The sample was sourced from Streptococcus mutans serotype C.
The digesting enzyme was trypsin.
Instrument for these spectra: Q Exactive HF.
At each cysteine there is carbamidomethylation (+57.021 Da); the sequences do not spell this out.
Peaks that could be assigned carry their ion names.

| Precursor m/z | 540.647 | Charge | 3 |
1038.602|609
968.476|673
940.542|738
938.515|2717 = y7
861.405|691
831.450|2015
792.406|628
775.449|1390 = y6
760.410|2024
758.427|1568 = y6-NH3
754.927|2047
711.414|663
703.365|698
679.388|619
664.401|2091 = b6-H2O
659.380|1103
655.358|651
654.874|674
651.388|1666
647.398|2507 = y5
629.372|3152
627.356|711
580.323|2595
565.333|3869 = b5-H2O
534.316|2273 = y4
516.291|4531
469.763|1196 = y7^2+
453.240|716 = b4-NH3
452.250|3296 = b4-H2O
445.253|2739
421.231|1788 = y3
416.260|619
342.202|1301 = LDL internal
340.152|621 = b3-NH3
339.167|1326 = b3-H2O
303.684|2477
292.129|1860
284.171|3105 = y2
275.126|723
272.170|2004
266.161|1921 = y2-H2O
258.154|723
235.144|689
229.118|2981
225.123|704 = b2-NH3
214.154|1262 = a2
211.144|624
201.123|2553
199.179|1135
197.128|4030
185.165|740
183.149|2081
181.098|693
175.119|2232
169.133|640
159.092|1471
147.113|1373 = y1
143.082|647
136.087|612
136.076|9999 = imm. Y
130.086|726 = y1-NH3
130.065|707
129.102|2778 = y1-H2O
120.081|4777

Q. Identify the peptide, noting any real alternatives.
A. QLDLLVYQILHHK 99%

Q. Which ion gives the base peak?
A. The m/z 136.076 peak is imm. Y, meaning the immonium ion of tyrosine.